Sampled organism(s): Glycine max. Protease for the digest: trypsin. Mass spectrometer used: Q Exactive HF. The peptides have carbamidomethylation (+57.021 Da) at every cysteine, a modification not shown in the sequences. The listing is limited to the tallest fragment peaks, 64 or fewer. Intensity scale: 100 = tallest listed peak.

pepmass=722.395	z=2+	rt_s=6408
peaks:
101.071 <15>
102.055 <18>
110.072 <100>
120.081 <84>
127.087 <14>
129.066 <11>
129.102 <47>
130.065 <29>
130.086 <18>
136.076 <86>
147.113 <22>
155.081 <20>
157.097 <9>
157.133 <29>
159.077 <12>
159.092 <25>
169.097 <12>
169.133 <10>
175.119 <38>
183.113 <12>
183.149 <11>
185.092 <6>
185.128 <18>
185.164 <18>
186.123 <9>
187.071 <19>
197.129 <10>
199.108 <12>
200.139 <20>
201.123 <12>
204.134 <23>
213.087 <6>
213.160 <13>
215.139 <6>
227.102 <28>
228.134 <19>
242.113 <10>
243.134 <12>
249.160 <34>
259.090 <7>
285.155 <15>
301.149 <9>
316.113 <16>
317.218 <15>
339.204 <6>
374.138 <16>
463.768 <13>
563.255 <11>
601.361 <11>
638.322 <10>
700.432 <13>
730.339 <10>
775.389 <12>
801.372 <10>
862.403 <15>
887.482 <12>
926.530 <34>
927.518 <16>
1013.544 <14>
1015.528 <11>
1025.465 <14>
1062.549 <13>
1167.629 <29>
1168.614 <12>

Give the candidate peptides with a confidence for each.
IYGPSPEVLEALR
Assignment confidence: confident, 99%

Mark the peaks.
m/z 102.055: imm(E)
m/z 136.076: imm(Y)
m/z 175.119: y1
m/z 242.113: internal-GPS
m/z 249.160: a2
m/z 463.768: y8^2
m/z 601.361: y5
m/z 700.432: y6
m/z 926.530: y8
m/z 1013.544: y9
m/z 1167.629: y11

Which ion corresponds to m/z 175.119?
The ion at m/z 175.119 is y1, corresponding to the last residue (R), charge 1+.